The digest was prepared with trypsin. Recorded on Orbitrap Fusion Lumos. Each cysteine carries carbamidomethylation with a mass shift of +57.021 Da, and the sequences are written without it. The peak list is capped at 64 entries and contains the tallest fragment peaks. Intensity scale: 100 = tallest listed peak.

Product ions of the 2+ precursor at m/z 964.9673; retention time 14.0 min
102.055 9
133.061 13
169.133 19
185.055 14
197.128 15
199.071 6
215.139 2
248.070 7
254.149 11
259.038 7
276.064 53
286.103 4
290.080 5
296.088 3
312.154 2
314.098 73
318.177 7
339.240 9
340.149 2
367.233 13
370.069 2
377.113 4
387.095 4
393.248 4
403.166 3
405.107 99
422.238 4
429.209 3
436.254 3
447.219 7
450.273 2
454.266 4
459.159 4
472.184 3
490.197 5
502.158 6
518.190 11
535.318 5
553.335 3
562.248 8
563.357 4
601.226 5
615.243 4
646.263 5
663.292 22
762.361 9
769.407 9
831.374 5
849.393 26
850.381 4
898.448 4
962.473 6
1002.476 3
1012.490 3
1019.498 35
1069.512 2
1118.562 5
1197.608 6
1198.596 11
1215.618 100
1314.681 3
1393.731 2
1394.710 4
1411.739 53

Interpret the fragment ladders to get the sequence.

The precursor has m/z 964.9673 and charge 2+, which gives a neutral mass of 1927.920 Da.

Series: y; read from: C-terminus; start: water plus a proton (19.018):
y(n) 318.177: +299.159 = a gap, perhaps L/I + W
y(n) 447.219: +129.042 = E
y(n) 562.248: +115.029 = D
y(n) 663.292: +101.044 = T
y(n) 762.361: +99.069 = V
y(n) 849.393: +87.032 = S
y(n) 962.473: +113.080 = L/I
y(n) 1019.498: +57.025 = G
y(n) 1118.562: +99.064 = V
y(n) 1215.618: +97.056 = P
y(n) 1314.681: +99.063 = V
y(n) 1411.739: +97.058 = P
The whole peptide (MH+) lies 517.19 above the last y ion, matching residues left unassigned

b series from the N-terminal end, starting value H+ (1.007):
b2 276.064: +275.057 = a gap, perhaps C(+57.02) + D
b3 405.107: +129.043 = E
b4 518.190: +113.083 = L/I
b5 615.243: +97.053 = P

That gives [gap 275.057]ELPVPVGLSVTDE[gap 299.159]; these steps do not settle the rest. L stands for leucine or isoleucine, which have the same mass.

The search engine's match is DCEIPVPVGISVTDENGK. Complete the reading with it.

275.057 = DC[Carbamidomethyl] (calculated 275.058)
299.159 = NGK (calculated 299.159)
Total: 1927.920 Da calculated, 1927.920 Da from the precursor.

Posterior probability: 99%
Fragment matches: 318.177 is y3, 447.219 is y4, 562.248 is y5, 663.292 is y6, 762.361 is y7, 849.393 is y8, 962.473 is y9, 1019.498 is y10, 1118.562 is y11, 1215.618 is y12, 1314.681 is y13, 1411.739 is y14, 276.064 is b2, 405.107 is b3, 518.190 is b4, 615.243 is b5, 429.209 is y4-H2O, 646.263 is y6-NH3, 831.374 is y8-H2O, 1002.476 is y10-NH3, 1197.608 is y12-H2O, 1198.596 is y12-NH3, 1393.731 is y14-H2O, 1394.710 is y14-NH3, 898.448 is y17-H2O(2+), 387.095 is b3-H2O, 248.070 is a2, 377.113 is a3, 490.197 is a4, 169.133 is int. PV-CO, 197.128 is int. PV, 254.149 is int. PVG, 290.080 is int. CE, 367.233 is int. PVGI, 393.248 is int. PVPV, 403.166 is int. CEI, 450.273 is int. PVPVG, 454.266 is int. PVGIS, 553.335 is int. PVGISV, 563.357 is int. PVPVGI, 102.055 is Imm-E